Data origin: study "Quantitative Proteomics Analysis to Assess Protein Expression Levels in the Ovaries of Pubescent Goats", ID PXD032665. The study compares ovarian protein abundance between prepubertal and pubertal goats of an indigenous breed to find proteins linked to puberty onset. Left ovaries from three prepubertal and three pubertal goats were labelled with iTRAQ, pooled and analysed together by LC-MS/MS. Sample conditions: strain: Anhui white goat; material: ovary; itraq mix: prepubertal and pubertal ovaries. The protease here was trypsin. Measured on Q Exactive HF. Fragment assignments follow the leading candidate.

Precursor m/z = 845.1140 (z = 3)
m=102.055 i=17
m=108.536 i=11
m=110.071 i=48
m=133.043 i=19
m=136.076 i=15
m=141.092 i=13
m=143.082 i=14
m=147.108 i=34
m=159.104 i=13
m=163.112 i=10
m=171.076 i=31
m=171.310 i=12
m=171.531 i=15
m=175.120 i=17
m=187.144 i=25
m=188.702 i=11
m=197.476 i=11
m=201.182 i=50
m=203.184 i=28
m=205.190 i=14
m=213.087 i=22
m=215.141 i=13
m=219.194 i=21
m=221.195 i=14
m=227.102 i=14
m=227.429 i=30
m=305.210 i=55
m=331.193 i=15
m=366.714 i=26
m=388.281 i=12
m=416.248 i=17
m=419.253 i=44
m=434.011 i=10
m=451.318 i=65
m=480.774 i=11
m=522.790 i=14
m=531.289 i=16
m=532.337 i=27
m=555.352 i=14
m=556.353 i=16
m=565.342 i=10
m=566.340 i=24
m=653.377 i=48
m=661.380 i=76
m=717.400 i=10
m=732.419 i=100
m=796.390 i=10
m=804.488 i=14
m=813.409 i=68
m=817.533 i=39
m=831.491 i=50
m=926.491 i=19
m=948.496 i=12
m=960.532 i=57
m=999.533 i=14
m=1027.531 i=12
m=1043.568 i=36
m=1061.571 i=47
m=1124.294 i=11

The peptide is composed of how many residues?
It has 18 residues.

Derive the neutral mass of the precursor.
From (m/z − 1.00728) × 3 we get 2532.320 Da.

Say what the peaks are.
451.32 y1 +K(itraq8) | 566.34 y2 +D | 653.38 y3 +S | 813.41 y4 +C(cam) | 926.49 y5 +I | 1027.53 y6 +T | 419.25 b1 +(itraq8)-N | 532.34 b2 +L | 661.38 b3 +E | 732.42 b4 +A | 831.49 b5 +V | 960.53 b6 +E | 1061.57 b7 +T | 796.39 y4-NH3 | 1043.57 b7-H2O | 102.06 immonium E | 133.04 immonium C(cam) | 305.21 intact tag

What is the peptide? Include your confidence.
1. (itraq8)-NLEAVETLGSTSTIC(cam)SDK(itraq8) 0.99

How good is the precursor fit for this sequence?
Calc. m/z 845.1140, error 0.0 ppm.

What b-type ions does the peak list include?
b1, b2, b3, b4, b5, b6 and b7.

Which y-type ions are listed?
y1, y2, y3, y4, y5 and y6.

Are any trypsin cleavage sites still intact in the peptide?
No, none.